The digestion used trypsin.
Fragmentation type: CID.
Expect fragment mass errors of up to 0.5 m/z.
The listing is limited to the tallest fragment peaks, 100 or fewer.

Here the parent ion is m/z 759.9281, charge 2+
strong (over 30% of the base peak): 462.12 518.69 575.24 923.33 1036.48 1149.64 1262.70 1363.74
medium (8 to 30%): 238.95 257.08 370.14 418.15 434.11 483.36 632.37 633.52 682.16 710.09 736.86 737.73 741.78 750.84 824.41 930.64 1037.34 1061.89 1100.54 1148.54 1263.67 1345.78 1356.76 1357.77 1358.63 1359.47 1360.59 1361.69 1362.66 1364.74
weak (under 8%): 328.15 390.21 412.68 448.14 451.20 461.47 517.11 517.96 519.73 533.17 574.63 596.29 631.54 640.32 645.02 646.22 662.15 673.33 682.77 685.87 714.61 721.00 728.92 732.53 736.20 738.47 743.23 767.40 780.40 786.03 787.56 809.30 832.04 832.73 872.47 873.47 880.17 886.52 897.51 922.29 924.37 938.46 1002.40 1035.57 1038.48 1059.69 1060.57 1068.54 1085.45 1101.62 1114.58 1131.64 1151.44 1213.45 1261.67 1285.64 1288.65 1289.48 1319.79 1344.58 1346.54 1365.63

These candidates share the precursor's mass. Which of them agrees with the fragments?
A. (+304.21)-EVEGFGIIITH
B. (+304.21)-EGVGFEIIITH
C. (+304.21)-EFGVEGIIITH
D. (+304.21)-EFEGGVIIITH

D, that is, (+304.21)-EFEGGVIIITH.

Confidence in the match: 0.99
Annotated peaks: 257.08 = y_2, 370.14 = y_3, 434.11 = b_1, 483.36 = y_4, 596.29 = y_5, 750.84 = precursor-H2O++, 767.40 = b_4, 824.41 = b_5, 923.33 = b_6, 924.37 = b_6 isotope, 938.46 = y_9, 1036.48 = b_7, 1037.34 = b_7 isotope, 1131.64 = b_8-H2O, 1149.64 = b_8, 1262.70 = b_9, 1263.67 = b_9 isotope, 1345.78 = b_10-H2O, 1363.74 = b_10, 1364.74 = b_10 isotope